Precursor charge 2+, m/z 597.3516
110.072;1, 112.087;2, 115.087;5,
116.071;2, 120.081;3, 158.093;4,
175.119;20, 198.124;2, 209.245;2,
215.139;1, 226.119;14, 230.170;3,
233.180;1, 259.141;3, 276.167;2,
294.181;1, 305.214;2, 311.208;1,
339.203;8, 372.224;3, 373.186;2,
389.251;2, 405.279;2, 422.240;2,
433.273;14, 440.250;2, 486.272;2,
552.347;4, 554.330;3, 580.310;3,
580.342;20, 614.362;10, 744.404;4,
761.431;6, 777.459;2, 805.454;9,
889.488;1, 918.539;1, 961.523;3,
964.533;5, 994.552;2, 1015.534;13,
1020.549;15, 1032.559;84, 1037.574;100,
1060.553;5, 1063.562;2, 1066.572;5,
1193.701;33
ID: (tmtpro)-QFPQLTR [very strong, 98%]
Mods: a TMTpro tag on the N-terminus; Calculated monoisotopic mass: 1192.6889 Da; Mass error: -0.2 ppm; Explained intensity: 37%; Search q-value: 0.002; Species: Homo sapiens
Explained peaks:
* 112.087 = immonium R-17
* 120.081 = immonium F
* 158.093 = y1-17
* 175.119 = y1
* 259.141 = y2-17
* 276.167 = y2
* 305.214 = cleaved tag
* 339.203 = internal-PQL
* 372.224 = y3-17
* 373.186 = internal-FPQ
* 389.251 = y3
* 405.279 = a1
* 433.273 = b1
* 440.250 = internal-PQLT
* 486.272 = internal-FPQL
* 552.347 = a2
* 580.342 = b2
* 614.362 = y5
* 744.404 = y6-17
* 761.431 = y6
* 777.459 = a4
* 805.454 = b4
* 918.539 = b5
* 1193.701 = parent

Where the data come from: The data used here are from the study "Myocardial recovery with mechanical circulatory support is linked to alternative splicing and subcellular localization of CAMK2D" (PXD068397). This sample is of Homo sapiens origin. Proteolysis: trypsin. Recorded on Q Exactive HF-X. Fragment m/z values are singly charged equivalents where a charge could be assigned, and as recorded otherwise.